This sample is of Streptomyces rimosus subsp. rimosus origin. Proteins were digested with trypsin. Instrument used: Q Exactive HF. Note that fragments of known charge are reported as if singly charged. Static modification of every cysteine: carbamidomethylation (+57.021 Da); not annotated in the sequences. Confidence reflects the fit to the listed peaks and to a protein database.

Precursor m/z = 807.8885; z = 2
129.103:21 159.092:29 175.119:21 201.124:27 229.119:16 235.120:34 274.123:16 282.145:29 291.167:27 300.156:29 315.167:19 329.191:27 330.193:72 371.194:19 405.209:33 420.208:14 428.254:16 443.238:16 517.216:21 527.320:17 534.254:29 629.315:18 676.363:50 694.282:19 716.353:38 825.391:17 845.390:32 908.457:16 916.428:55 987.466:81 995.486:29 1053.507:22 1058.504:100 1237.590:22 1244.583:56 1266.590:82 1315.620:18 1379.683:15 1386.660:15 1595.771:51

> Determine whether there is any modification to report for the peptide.
Negative.

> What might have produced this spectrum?
EVAAWAAAESWNPGR
ID confidence: almost certain, 99%

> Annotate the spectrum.
159.092 is immonium W, 175.119 is y1, 201.124 is a2, 229.119 is b2, 282.145 is b3-H2O, 300.156 is b3, 329.191 is y3, 371.194 is b4, 443.238 is y4, 629.315 is y5, 716.353 is y6, 845.390 is y7, 916.428 is y8, 987.466 is y9, 1058.504 is y10, 1244.583 is y11, 1315.620 is y12, 1386.660 is y13

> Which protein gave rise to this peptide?
Acetyltransferase (GNAT) family protein (SRIMR7_06550, A0ABY3YWB4), residues 53 to 67.

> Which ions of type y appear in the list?
y1, y3, y4, y5, y6, y7, y8, y9, y10, y11, y12 and y13.